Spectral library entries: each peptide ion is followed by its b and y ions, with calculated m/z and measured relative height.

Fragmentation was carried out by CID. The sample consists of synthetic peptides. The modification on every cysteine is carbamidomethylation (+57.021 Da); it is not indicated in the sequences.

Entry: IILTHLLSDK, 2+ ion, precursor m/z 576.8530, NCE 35
227.175 23 b2
262.140 2 y2
288.174 1 y5^2+
340.259 5 b3
346.229 1 b6^2+
349.172 13 y3
356.703 7 y6^2+
402.771 1 b7^2+
407.227 4 y7^2+
441.307 3 b4
446.287 1 b8^2+
462.256 9 y4
463.769 60 y8^2+
520.311 24 y9^2+
578.366 1 b5
691.450 8 b6
712.399 23 y6
804.534 14 b7
813.446 45 y7
891.566 4 b8
926.531 100 y8
1006.593 8 b9
1039.615 4 y9

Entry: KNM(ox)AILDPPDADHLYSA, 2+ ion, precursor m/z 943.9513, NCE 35
340.150 1 y3
390.181 1 b3
446.196 1 y8^2+
450.236 1 b8^2+
453.234 1 y4
461.218 1 b4
543.249 1 y10^2+
556.276 1 b10^2+
574.302 2 b5
590.293 2 y5
649.308 1 b12^2+
657.304 1 y12^2+
687.386 4 b6
705.320 1 y6
717.838 3 b13^2+
749.365 1 y14^2+
774.380 9 b14^2+
776.357 3 y7
802.413 78 b7
822.882 1 y15^2+
855.911 11 b15^2+
879.904 2 y16^2+
891.384 2 y8
899.427 9 b16^2+
899.466 9 b8
988.437 1 y9
996.518 2 b9
1085.490 100 y10
1111.545 2 b10
1182.582 1 b11
1200.517 5 y11
1297.609 2 b12
1313.601 3 y12
1426.685 1 y13
1434.668 1 b13
1497.722 1 y14
1547.752 1 b14
1644.757 1 y15
1758.800 1 y16

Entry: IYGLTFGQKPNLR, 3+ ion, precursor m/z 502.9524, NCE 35
175.119 1 y1
250.153 1 y4^2+
277.155 7 b2
288.203 1 y2
314.200 1 y5^2+
334.176 1 b3
378.230 1 y6^2+
402.246 1 y3
406.741 1 y7^2+
447.260 1 b4
480.275 2 y8^2+
499.299 1 y4
530.799 4 y9^2+
548.308 1 b5
553.306 1 b10^2+
587.341 2 y10^2+
615.851 100 y11^2+
627.394 1 y5
695.376 1 b6
752.398 1 b7
755.452 1 y6
812.474 1 y7
880.456 1 b8
959.542 1 y8
1008.551 1 b9
1060.590 1 y9
1219.647 1 b11

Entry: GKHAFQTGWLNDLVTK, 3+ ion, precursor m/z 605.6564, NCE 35
174.118 1 y3^2+
186.124 3 b2
197.614 1 b4^2+
248.160 8 y2
271.148 1 b5^2+
288.174 2 y5^2+
323.183 1 b3
335.177 1 b6^2+
345.195 8 y6^2+
347.229 9 y3
385.701 7 b7^2+
394.220 7 b4
401.737 12 y7^2+
414.212 6 b8^2+
460.313 12 y4
494.777 21 y8^2+
507.251 65 b9^2+
523.287 10 y9^2+
541.288 24 b5
563.793 78 b10^2+
573.811 22 y10^2+
575.340 27 y5
620.815 8 b11^2+
637.841 7 y11^2+
669.347 20 b6
678.328 21 b12^2+
689.383 92 y6
711.375 10 y12^2+
734.870 16 b13^2+
770.394 16 b7
802.467 100 y7
815.423 24 y14^2+
827.416 18 b8
834.928 19 b15^2+
879.470 3 y15^2+
988.546 16 y8
1013.495 12 b9
1045.568 12 y9
1126.579 2 b10
1146.615 7 y10
1274.674 1 y11
1421.742 1 y12

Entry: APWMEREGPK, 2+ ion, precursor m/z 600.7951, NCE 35
169.097 1 b2
244.166 4 y2
301.187 18 y3
355.176 9 b3
358.190 1 y6^2+
386.184 1 b6^2+
423.711 1 y7^2+
430.230 19 y4
450.705 1 b7^2+
479.216 2 b8^2+
486.217 3 b4
516.750 59 y8^2+
527.742 5 b9^2+
565.277 100 y9^2+
586.331 24 y5
615.260 5 b5
715.373 19 y6
771.361 6 b6
846.414 34 y7
900.403 26 b7
957.425 11 b8
1032.493 27 y8
1054.477 1 b9
1129.546 1 y9